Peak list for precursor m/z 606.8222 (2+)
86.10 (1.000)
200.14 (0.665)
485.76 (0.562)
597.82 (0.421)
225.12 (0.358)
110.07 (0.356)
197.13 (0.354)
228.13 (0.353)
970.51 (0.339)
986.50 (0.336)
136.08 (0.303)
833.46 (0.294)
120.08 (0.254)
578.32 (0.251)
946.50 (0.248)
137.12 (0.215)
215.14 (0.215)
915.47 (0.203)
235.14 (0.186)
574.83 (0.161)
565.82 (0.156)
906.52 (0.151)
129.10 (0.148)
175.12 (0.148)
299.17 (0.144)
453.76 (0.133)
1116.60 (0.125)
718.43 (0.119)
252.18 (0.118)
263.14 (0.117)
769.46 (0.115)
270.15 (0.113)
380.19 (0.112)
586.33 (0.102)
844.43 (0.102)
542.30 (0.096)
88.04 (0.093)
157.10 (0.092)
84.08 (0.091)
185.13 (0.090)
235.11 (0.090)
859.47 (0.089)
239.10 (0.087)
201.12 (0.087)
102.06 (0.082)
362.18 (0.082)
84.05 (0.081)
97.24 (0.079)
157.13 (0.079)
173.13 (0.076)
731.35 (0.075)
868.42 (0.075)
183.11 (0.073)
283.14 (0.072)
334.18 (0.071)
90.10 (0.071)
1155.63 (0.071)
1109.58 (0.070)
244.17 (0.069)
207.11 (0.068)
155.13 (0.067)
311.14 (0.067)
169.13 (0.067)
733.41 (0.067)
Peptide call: (ac)-SLHDAIM(ox)IVR [more likely than not, 80%]
Observed mass: 1211.630 Da
Peak assignments:
- 86.10: imm(L/I)
- 88.04: imm(D)
- 102.06: a1
- 110.07: imm(H)
- 175.12: y1
- 215.14: a2
- 225.12: b2-H2O
- 362.18: b3-H2O
- 380.19: b3
- 453.76: y8-CH4SO++
- 485.76: y8++
- 542.30: y9++
- 574.83: prec-CH4SO++
- 597.82: prec-H2O++
- 718.43: y6
- 769.46: y7-CH4SO
- 833.46: y7
- 906.52: y8-CH4SO
- 970.51: y8

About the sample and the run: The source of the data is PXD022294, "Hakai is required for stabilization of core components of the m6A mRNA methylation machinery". organism=Drosophila melanogaster. The sample: strain: S2R+; material: cells; silac mix: Hakai knockdown (heavy) vs lacZ control knockdown (light), forward. The proteins were cleaved with trypsin. Spectra were recorded on Q Exactive Plus using HCD fragmentation.